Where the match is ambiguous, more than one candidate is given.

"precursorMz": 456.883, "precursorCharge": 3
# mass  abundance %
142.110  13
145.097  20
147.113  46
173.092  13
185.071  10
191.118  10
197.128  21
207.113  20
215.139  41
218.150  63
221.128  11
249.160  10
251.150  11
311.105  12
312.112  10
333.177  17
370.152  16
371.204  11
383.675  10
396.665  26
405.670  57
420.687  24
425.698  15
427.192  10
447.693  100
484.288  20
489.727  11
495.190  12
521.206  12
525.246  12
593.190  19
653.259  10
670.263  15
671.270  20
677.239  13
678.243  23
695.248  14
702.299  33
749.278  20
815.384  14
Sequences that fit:
  ATFAYISNC(+57.02)H(+57.02)K | 70%
Identified fragments:
145.10: a2
147.11: y1
173.09: b2
489.73: y7²⁺
525.25: y8²⁺
702.30: y5
815.38: y6

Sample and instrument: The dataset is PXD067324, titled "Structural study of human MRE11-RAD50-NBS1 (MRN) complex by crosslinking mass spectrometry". Sample: Homo sapiens. Sample details: material: purified recombinant MRN complex with ATM and DNA; strain: Expi293F (expression host); treatment: BS3 crosslinking with 80 bp dsDNA, ATP and ATM; extract: in-gel trypsin digest. Peptides were produced with trypsin as the protease. Note that the instrument was Orbitrap Exploris 480. Fragment peaks have been charge-reduced to 1+ wherever their charge could be determined.